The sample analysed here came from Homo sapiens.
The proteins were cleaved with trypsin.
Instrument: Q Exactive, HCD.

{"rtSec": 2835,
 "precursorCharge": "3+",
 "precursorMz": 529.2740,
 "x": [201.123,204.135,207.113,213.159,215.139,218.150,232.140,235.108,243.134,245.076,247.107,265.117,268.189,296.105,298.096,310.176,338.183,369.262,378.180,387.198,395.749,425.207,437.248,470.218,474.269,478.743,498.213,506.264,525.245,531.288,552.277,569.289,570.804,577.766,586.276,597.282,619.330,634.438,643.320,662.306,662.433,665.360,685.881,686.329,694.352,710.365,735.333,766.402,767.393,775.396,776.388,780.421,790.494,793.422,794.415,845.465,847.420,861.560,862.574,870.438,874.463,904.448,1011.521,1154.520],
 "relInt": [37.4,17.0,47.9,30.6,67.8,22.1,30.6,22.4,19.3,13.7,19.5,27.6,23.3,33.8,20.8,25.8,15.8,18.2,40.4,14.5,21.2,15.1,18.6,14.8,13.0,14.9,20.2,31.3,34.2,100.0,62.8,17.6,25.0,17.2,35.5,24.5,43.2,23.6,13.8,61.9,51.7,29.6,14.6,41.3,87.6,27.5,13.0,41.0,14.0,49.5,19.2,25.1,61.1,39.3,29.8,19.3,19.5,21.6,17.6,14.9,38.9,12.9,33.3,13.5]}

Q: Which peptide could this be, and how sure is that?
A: TLSLC[Carbamidomethyl]HVIHFC[Carbamidomethyl]AK, probability 0.99

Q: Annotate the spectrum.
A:
| m/z | ion |
|---|---|
| 201.12 | y2-NH3 |
| 215.14 | b2 |
| 218.15 | y2 |
| 378.18 | y3 |
| 498.21 | internal-SLC[Carbamidomethyl]H |
| 506.26 | y8(2+) |
| 525.25 | y4 |
| 531.29 | b9(2+) |
| 577.77 | y9-NH3(2+) |
| 586.28 | y9(2+) |
| 662.31 | y5 |
| 686.33 | y11(2+) |
| 775.40 | y6 |
| 874.46 | y7 |
| 1011.52 | y8 |
| 1154.52 | y9-NH3 |

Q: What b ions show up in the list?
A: b2 and b9.

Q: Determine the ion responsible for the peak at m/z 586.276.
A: m/z 586.276 is y9(2+): the last 9 residues (CHVIHFCAK), charge 2+.

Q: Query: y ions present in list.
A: y2, y3, y4, y5, y6, y7, y8, y9 and y11.

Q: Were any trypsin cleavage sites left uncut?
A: Missed sites: 0.